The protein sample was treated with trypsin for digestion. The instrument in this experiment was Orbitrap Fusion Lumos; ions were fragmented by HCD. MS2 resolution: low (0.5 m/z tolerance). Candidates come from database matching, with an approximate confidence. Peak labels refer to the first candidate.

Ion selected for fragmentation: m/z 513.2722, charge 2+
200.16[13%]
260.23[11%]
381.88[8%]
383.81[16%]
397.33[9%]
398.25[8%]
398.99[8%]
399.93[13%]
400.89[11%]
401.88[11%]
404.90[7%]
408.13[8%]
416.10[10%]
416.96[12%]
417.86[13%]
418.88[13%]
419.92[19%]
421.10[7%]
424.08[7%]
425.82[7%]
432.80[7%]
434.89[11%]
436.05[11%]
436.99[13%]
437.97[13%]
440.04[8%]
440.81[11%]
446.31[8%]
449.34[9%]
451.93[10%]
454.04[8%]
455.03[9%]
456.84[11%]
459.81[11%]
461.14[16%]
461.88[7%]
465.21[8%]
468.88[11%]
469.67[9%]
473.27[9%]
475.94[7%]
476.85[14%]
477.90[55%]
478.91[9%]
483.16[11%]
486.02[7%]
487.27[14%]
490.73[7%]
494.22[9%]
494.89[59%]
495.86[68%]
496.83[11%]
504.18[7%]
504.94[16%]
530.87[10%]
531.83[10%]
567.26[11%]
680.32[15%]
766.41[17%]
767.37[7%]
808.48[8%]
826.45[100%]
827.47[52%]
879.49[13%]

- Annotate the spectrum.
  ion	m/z
y2 +IK	260.23
y3 +H	397.33
y7	826.45
y8²⁺ +K	477.90
b2 +AK	200.16
b7	766.41
b8 +I	879.49
y7-H2O	808.48
y7-H2O²⁺	404.90
b7 M+1	767.37
y7 M+1	827.47

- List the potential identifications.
  AKGNEEHIK
Confidence: firm, 98%

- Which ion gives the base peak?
  Ion y7 is the peak at m/z 826.45: the last 7 residues (GNEEHIK), charge 1+.

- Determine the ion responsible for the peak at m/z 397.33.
  The ion y3 gives the peak at m/z 397.33; it corresponds to the last 3 residues (HIK), charge 1+.

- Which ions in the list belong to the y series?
  y2, y3, y7 and y8.